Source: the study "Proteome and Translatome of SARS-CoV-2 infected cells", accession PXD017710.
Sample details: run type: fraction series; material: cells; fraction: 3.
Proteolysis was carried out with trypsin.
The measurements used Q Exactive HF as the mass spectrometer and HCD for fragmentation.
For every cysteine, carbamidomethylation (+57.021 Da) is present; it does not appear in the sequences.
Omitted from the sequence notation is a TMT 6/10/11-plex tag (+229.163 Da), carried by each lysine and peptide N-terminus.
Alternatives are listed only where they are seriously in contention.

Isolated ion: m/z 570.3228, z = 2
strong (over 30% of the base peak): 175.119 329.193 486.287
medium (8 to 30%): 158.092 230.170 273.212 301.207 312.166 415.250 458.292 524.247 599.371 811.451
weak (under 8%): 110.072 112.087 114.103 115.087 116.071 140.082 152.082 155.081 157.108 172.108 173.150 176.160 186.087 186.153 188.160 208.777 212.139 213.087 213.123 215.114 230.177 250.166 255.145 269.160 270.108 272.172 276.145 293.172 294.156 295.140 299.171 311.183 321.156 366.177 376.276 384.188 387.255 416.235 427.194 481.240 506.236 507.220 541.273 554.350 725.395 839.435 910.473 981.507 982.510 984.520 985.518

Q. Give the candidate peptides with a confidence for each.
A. ANAIPDGPR, 99%

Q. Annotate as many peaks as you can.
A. 112.087 immonium R-NH3, 155.081 GP internal, 157.108 y_1-H2O+, 158.092 y_1-NH3+, 175.119 y_1+, 186.087 NA internal, 213.087 PD internal, 230.170 tag ion, 255.145 y_2-NH3+, 270.108 PDG internal, 272.172 y_2+, 273.212 a_1+, 299.171 NAI internal, 301.207 b_1+, 311.183 y_3-H2O+, 312.166 y_3-NH3+, 329.193 y_3+, 387.255 a_2+, 415.250 b_2+, 427.194 y_4-NH3+, 458.292 a_3+, 486.287 b_3+, 524.247 y_5-NH3+, 541.273 y_5+, 599.371 b_4+, 725.395 y_7+, 811.451 b_6+, 839.435 y_8+

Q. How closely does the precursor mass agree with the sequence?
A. The error is +1.1 ppm relative to the theoretical m/z of 570.3222.

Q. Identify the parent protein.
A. Tyrosine--tRNA ligase, mitochondrial (YARS2, Q9Y2Z4), residues 416 to 424.